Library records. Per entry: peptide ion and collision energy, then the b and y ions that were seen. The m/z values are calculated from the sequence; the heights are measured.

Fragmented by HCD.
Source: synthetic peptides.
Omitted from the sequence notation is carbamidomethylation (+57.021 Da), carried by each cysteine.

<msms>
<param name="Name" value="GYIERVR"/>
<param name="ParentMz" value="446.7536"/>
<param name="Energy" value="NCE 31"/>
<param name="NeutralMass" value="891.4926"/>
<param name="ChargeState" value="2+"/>
<peaks>
<ion m_z="175.12" intensity="999" label="y1"/>
<ion m_z="221.09" intensity="382" label="b2"/>
<ion m_z="274.19" intensity="200" label="y2"/>
<ion m_z="334.18" intensity="105" label="b3"/>
<ion m_z="336.71" intensity="178" label="y5++"/>
<ion m_z="418.24" intensity="183" label="y6++"/>
<ion m_z="430.29" intensity="70" label="y3"/>
<ion m_z="559.33" intensity="217" label="y4"/>
<ion m_z="619.32" intensity="330" label="b5"/>
<ion m_z="672.42" intensity="114" label="y5"/>
<ion m_z="718.39" intensity="268" label="b6"/>
</peaks>
</msms>

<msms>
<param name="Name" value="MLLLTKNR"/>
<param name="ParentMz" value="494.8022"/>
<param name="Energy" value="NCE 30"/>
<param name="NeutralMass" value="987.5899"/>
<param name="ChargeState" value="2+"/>
<peaks>
<ion m_z="175.12" intensity="90" label="y1"/>
<ion m_z="245.13" intensity="752" label="b2"/>
<ion m_z="259.66" intensity="26" label="y4++"/>
<ion m_z="289.16" intensity="59" label="y2"/>
<ion m_z="316.20" intensity="100" label="y5++"/>
<ion m_z="358.22" intensity="297" label="b3"/>
<ion m_z="372.74" intensity="527" label="y6++"/>
<ion m_z="417.26" intensity="145" label="y3"/>
<ion m_z="429.28" intensity="243" label="y7++"/>
<ion m_z="471.30" intensity="19" label="b4"/>
<ion m_z="518.30" intensity="720" label="y4"/>
<ion m_z="572.35" intensity="5" label="b5"/>
<ion m_z="631.39" intensity="864" label="y5"/>
<ion m_z="700.44" intensity="11" label="b6"/>
<ion m_z="744.47" intensity="999" label="y6"/>
<ion m_z="857.56" intensity="151" label="y7"/>
</peaks>
</msms>

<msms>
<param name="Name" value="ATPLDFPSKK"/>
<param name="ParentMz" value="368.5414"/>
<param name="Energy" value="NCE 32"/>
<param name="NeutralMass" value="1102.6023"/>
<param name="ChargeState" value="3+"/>
<peaks>
<ion m_z="147.11" intensity="212" label="y1"/>
<ion m_z="173.09" intensity="388" label="b2"/>
<ion m_z="230.15" intensity="81" label="y4++"/>
<ion m_z="275.21" intensity="248" label="y2"/>
<ion m_z="303.68" intensity="58" label="y5++"/>
<ion m_z="362.24" intensity="291" label="y3"/>
<ion m_z="417.74" intensity="22" label="y7++"/>
<ion m_z="459.29" intensity="999" label="y4"/>
<ion m_z="466.27" intensity="77" label="y8++"/>
<ion m_z="606.36" intensity="465" label="y5"/>
<ion m_z="721.39" intensity="449" label="y6"/>
<ion m_z="834.47" intensity="324" label="y7"/>
</peaks>
</msms>

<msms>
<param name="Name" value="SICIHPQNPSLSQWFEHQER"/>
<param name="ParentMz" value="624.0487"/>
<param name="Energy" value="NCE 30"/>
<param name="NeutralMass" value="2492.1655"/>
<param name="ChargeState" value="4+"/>
<peaks>
<ion m_z="175.12" intensity="136" label="y1"/>
<ion m_z="201.12" intensity="298" label="b2"/>
<ion m_z="285.14" intensity="41" label="y4++"/>
<ion m_z="304.16" intensity="40" label="y2"/>
<ion m_z="349.66" intensity="31" label="y5++"/>
<ion m_z="361.15" intensity="40" label="b3"/>
<ion m_z="423.20" intensity="134" label="y6++"/>
<ion m_z="432.22" intensity="98" label="y3"/>
<ion m_z="515.25" intensity="149" label="y12+++"/>
<ion m_z="516.24" intensity="148" label="y7++"/>
<ion m_z="569.28" intensity="259" label="y4"/>
<ion m_z="624.31" intensity="797" label="b11++"/>
<ion m_z="628.30" intensity="112" label="y15+++"/>
<ion m_z="673.99" intensity="156" label="y16+++"/>
<ion m_z="680.33" intensity="163" label="y10++"/>
<ion m_z="698.32" intensity="241" label="y5"/>
<ion m_z="723.84" intensity="56" label="y11++"/>
<ion m_z="765.02" intensity="999" label="y18+++"/>
<ion m_z="772.37" intensity="196" label="y12++"/>
<ion m_z="829.39" intensity="106" label="y13++"/>
<ion m_z="845.39" intensity="403" label="y6"/>
<ion m_z="941.95" intensity="455" label="y15++"/>
<ion m_z="1010.47" intensity="39" label="y16++"/>
<ion m_z="1031.47" intensity="224" label="y7"/>
<ion m_z="1031.48" intensity="224" label="b17++"/>
<ion m_z="1047.50" intensity="48" label="b9"/>
<ion m_z="1159.53" intensity="53" label="y8"/>
<ion m_z="1246.56" intensity="113" label="y9"/>
</peaks>
</msms>

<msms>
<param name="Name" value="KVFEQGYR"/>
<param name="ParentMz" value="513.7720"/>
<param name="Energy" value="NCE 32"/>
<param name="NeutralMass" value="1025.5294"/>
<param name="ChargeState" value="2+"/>
<peaks>
<ion m_z="175.12" intensity="56" label="y1"/>
<ion m_z="228.17" intensity="80" label="b2"/>
<ion m_z="262.13" intensity="1" label="y4++"/>
<ion m_z="338.18" intensity="10" label="y2"/>
<ion m_z="375.24" intensity="20" label="b3"/>
<ion m_z="395.20" intensity="65" label="y3"/>
<ion m_z="400.19" intensity="11" label="y6++"/>
<ion m_z="449.72" intensity="5" label="y7++"/>
<ion m_z="504.28" intensity="10" label="b4"/>
<ion m_z="523.26" intensity="180" label="y4"/>
<ion m_z="632.34" intensity="3" label="b5"/>
<ion m_z="652.30" intensity="169" label="y5"/>
<ion m_z="689.36" intensity="3" label="b6"/>
<ion m_z="799.37" intensity="999" label="y6"/>
<ion m_z="852.43" intensity="5" label="b7"/>
<ion m_z="898.44" intensity="410" label="y7"/>
</peaks>
</msms>

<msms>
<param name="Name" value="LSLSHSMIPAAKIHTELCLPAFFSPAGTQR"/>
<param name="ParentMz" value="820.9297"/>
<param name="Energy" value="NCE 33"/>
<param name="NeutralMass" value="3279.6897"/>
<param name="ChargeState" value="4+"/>
<peaks>
<ion m_z="175.12" intensity="129" label="y1"/>
<ion m_z="201.12" intensity="135" label="b2"/>
<ion m_z="303.18" intensity="29" label="y2"/>
<ion m_z="314.21" intensity="35" label="b3"/>
<ion m_z="315.17" intensity="374" label="y6++"/>
<ion m_z="358.69" intensity="86" label="y7++"/>
<ion m_z="435.23" intensity="34" label="b8++"/>
<ion m_z="461.25" intensity="160" label="y4"/>
<ion m_z="483.76" intensity="28" label="b9++"/>
<ion m_z="519.28" intensity="22" label="b10++"/>
<ion m_z="532.28" intensity="198" label="y5"/>
<ion m_z="538.30" intensity="74" label="b5"/>
<ion m_z="554.79" intensity="18" label="b11++"/>
<ion m_z="572.97" intensity="54" label="b16+++"/>
<ion m_z="589.80" intensity="114" label="y11++"/>
<ion m_z="610.67" intensity="43" label="b17+++"/>
<ion m_z="625.33" intensity="87" label="b6"/>
<ion m_z="629.34" intensity="999" label="y6"/>
<ion m_z="664.01" intensity="69" label="b18+++"/>
<ion m_z="701.71" intensity="23" label="b19+++"/>
<ion m_z="716.37" intensity="628" label="y7"/>
<ion m_z="756.37" intensity="174" label="b7"/>
<ion m_z="794.44" intensity="28" label="b15++"/>
<ion m_z="842.45" intensity="36" label="y23+++"/>
<ion m_z="847.42" intensity="32" label="y15++"/>
<ion m_z="863.44" intensity="450" label="y8"/>
<ion m_z="869.45" intensity="353" label="b8"/>
<ion m_z="915.50" intensity="112" label="b17++"/>
<ion m_z="966.51" intensity="34" label="b9"/>
<ion m_z="995.52" intensity="175" label="b18++"/>
<ion m_z="1010.51" intensity="252" label="y9"/>
<ion m_z="1052.06" intensity="192" label="b19++"/>
<ion m_z="1081.54" intensity="92" label="y10"/>
<ion m_z="1108.58" intensity="41" label="b11"/>
<ion m_z="1122.58" intensity="60" label="y20++"/>
<ion m_z="1136.10" intensity="61" label="b21++"/>
<ion m_z="1178.60" intensity="208" label="y11"/>
</peaks>
</msms>

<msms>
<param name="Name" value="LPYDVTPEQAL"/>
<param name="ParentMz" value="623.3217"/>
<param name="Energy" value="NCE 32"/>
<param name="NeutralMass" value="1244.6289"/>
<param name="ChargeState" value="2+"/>
<peaks>
<ion m_z="132.10" intensity="755" label="y1"/>
<ion m_z="203.14" intensity="797" label="y2"/>
<ion m_z="489.23" intensity="161" label="b4"/>
<ion m_z="588.30" intensity="505" label="b5"/>
<ion m_z="689.35" intensity="999" label="b6"/>
<ion m_z="915.45" intensity="723" label="b8"/>
<ion m_z="1043.50" intensity="193" label="b9"/>
</peaks>
</msms>